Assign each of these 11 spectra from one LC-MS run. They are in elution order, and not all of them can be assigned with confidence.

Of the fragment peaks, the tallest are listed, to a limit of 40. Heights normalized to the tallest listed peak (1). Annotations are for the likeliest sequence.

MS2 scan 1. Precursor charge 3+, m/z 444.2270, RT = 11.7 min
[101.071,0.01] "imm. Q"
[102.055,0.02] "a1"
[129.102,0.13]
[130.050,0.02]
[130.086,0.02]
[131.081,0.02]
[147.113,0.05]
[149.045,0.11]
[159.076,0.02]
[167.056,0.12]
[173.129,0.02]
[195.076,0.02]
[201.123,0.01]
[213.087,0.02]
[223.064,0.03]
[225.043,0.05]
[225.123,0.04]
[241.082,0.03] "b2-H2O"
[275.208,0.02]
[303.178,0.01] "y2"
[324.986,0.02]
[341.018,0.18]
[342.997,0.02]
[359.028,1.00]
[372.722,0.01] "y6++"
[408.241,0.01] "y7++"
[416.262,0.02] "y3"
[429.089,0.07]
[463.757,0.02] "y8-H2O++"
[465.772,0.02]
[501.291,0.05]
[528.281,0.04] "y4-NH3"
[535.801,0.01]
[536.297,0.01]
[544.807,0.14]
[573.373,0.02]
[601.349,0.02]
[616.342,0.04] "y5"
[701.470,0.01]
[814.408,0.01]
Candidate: EEQEAKAELQR
Chance of being right: 90%
Other possibilities: n/a
Bond coverage: 5 of 10

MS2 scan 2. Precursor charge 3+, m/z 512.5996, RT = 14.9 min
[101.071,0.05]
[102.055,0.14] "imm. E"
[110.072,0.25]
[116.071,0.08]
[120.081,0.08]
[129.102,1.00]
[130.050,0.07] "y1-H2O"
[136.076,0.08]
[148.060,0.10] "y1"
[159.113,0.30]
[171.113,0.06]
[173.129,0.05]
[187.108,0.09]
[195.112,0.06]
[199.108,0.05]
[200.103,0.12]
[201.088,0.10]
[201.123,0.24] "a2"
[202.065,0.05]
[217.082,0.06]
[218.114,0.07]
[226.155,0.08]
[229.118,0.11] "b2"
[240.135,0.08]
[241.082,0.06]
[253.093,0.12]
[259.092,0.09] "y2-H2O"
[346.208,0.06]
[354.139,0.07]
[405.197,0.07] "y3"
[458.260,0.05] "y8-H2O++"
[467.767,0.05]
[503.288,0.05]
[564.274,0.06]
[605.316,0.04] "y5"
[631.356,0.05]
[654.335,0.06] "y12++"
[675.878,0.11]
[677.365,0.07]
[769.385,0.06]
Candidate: VETDTGKTVTVKEE
Chance of being right: 90%
Other possibilities: n/a
Bond coverage: 4 of 13; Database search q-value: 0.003

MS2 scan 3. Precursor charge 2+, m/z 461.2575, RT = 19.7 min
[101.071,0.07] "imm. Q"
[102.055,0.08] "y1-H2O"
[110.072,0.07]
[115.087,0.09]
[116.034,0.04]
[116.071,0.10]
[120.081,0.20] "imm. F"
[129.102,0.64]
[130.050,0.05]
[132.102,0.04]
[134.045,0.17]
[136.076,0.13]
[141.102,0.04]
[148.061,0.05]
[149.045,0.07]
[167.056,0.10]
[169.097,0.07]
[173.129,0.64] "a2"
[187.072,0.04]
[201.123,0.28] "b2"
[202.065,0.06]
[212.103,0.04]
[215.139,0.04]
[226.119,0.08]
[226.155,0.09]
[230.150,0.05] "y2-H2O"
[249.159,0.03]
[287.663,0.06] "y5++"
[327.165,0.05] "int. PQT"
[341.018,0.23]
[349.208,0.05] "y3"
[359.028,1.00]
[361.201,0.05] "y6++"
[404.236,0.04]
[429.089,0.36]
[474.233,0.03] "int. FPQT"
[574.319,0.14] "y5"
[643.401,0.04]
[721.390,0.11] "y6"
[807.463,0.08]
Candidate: TVFPQTKT
Chance of being right: 60%
Other possibilities: anything else (40%)

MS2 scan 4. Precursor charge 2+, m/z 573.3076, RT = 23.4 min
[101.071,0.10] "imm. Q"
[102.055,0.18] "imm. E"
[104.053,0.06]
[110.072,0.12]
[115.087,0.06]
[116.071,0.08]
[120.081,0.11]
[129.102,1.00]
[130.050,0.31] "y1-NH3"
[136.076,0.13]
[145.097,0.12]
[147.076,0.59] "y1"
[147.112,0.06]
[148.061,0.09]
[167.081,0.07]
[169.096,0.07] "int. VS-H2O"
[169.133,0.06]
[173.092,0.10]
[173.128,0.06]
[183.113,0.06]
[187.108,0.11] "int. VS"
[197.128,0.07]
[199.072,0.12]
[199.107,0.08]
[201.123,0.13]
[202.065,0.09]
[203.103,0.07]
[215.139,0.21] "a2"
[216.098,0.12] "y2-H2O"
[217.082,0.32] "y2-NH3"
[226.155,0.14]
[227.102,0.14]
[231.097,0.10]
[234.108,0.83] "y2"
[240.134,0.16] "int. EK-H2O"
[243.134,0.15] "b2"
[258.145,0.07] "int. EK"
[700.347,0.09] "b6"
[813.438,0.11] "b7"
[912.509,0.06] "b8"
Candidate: LEEKEALVSQ
Chance of being right: 95%
Other possibilities: n/a
Bond coverage: 5 of 9; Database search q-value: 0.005

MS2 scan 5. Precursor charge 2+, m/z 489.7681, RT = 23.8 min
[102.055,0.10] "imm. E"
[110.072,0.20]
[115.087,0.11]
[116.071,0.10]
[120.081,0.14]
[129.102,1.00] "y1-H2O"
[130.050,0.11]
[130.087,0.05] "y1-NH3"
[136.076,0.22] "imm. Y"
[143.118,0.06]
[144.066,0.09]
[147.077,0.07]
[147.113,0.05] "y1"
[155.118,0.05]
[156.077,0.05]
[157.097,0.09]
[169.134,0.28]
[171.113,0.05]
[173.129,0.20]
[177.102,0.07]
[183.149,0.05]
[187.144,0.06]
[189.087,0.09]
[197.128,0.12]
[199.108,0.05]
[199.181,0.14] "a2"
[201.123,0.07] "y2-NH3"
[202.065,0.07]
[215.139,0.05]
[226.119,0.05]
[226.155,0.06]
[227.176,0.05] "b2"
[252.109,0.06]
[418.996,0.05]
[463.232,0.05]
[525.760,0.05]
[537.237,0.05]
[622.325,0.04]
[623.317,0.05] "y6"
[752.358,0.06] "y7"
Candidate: LLEAYGNAK
Chance of being right: 80%
Other possibilities: anything else (20%)

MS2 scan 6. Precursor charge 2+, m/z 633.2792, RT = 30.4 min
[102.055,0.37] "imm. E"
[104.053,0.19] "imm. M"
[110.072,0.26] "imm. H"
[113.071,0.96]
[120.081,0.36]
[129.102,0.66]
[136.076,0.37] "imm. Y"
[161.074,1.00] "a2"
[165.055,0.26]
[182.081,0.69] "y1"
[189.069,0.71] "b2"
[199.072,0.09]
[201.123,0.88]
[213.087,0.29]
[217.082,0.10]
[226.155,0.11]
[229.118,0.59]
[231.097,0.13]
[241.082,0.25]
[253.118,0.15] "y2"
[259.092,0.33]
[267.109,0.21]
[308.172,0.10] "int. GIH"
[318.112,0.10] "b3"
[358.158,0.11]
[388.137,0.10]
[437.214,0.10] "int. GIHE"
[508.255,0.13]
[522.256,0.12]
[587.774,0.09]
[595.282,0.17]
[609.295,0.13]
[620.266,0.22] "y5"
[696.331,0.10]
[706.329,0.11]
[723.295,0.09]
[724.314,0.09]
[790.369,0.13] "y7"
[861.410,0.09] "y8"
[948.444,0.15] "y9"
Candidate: GMESAGIHETAY
Chance of being right: 99%
Other possibilities: n/a
Bond coverage: 7 of 11; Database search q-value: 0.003

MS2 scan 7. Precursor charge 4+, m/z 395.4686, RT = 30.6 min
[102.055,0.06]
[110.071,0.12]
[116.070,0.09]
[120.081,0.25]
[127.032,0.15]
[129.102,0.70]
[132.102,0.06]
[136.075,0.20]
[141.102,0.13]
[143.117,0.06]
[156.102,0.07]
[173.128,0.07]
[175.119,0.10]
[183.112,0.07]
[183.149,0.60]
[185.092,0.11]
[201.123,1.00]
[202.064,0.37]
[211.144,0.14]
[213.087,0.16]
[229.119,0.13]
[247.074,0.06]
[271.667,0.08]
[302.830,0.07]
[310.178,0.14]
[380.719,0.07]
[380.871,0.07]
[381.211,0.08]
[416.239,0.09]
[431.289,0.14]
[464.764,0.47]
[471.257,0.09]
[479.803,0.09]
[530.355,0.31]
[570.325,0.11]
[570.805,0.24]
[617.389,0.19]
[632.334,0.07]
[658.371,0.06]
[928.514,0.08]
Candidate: no reliable match

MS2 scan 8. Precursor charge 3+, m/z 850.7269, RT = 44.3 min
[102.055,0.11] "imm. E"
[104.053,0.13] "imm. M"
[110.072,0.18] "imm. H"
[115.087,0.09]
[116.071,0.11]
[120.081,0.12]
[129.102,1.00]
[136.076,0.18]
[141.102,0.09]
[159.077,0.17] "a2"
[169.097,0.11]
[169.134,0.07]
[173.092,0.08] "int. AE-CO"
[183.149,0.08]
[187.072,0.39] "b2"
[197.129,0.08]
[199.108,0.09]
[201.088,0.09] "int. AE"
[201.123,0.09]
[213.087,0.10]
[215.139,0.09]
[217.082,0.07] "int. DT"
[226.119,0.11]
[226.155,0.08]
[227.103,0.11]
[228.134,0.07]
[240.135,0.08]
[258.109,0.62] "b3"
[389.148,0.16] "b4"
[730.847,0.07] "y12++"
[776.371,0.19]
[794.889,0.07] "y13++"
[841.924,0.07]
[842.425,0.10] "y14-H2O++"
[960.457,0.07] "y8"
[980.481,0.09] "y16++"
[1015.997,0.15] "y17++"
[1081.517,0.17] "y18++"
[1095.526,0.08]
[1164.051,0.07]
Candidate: DAAMMAEELKKEQDTSSHLERM
Chance of being right: 85%
Other possibilities: DAAMMAEELKKEQDTSAHLERM[+15.9949] (5%)
Another sequence also explains some of the peaks.
Bond coverage: 8 of 21; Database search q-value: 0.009

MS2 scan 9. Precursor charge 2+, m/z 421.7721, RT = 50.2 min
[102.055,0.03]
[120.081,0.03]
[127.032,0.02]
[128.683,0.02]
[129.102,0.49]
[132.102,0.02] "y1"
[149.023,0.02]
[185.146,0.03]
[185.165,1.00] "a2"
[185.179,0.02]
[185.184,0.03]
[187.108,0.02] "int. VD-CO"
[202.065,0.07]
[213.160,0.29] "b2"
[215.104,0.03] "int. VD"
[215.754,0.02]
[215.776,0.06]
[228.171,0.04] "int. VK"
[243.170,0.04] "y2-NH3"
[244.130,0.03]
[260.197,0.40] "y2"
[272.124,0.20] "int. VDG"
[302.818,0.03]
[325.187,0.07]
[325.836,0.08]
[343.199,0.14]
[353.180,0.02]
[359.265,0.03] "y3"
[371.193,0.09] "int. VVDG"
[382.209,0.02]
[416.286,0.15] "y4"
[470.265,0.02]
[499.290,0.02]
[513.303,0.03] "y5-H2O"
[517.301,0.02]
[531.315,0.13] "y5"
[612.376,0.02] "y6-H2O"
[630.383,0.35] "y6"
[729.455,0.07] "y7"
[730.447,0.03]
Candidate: LVVDGVKL
Chance of being right: 99%
Other possibilities: n/a
Bond coverage: 7 of 7; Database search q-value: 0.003

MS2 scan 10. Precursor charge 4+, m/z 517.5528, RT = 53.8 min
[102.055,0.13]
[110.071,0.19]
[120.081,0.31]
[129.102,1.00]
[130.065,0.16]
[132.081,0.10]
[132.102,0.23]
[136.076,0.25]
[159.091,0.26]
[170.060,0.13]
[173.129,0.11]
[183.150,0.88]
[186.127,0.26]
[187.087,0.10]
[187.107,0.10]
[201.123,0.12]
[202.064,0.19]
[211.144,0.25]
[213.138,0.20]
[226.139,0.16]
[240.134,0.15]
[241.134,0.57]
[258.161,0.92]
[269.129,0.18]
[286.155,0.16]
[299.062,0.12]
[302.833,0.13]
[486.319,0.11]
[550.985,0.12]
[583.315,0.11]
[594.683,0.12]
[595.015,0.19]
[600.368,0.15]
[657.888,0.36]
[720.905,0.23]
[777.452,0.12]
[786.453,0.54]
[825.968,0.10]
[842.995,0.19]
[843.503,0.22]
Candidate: unknown

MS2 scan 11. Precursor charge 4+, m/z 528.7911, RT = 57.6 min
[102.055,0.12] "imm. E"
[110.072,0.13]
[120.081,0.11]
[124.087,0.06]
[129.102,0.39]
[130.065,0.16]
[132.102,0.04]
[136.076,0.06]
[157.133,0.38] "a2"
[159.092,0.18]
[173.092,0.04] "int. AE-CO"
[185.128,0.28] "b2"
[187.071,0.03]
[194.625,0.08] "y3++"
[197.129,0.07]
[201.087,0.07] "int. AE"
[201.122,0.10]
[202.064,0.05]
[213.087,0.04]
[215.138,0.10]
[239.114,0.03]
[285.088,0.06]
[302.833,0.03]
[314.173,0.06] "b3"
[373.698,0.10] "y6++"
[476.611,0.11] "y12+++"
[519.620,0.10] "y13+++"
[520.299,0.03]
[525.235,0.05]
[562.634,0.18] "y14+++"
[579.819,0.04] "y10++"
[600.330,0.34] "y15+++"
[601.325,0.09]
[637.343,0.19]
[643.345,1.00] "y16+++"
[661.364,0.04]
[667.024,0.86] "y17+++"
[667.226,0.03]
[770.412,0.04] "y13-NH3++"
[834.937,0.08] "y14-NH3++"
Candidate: LAEIEELRVALEQTERGR
Chance of being right: 95%
Other possibilities: n/a
Bond coverage: 9 of 17; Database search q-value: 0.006

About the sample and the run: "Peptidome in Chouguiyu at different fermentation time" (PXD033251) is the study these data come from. The specimen is from Siniperca chuatsi. The study profiles the peptidome of Chouguiyu, a traditional fermented mandarin fish, after 0, 4 and 8 days of fermentation, with three samples per time point. It aims to identify ACE inhibitory peptides, their precursor proteins, and the microbes whose proteases may form them. Sample conditions: material: fermented fish (Chouguiyu); treatment: spontaneous fermentation; time: 8 days fermentation; extract: peptide extract (0.01 M HCl, ethanol deproteinised). No protease digestion was performed before the peptides were measured. Fragmentation by HCD; spectra measured on Q Exactive HF.